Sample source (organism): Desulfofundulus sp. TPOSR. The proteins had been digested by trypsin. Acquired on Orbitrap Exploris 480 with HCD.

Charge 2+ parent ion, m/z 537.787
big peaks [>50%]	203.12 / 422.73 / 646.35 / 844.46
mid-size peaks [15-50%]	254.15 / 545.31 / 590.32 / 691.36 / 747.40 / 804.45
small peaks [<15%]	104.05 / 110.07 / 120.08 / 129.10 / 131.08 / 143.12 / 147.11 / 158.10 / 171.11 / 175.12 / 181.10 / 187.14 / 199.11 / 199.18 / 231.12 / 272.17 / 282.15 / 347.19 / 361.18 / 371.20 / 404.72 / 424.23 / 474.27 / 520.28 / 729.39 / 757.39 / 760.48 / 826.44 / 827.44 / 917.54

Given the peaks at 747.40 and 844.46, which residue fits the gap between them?
Observed difference: 97.06. Matching residue: proline (P). Residue mass: 97.05.

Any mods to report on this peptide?
No, nothing to report.

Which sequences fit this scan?
- MVPTTAIGER, very high

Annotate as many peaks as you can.
y1 = 175.12; y3 = 361.18; y4 = 474.27; y5 = 545.31; y6 = 646.35; y7 = 747.40; y8 = 844.46; y8^2 = 422.73; b2 = 231.12; y7-18 = 729.39; y8-18 = 826.44; y8-17 = 827.44; a2 = 203.12; internal IG-28 = 143.12; internal IG = 171.11; internal PT-18 = 181.10; internal PT = 199.11; internal PTTA = 371.20; immonium M = 104.05

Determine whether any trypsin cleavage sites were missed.
No missed cleavages.

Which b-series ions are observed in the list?
b2.

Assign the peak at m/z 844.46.
The peak at m/z 844.46 comes from y8, that is, the last 8 residues (PTTAIGER), charge 1+.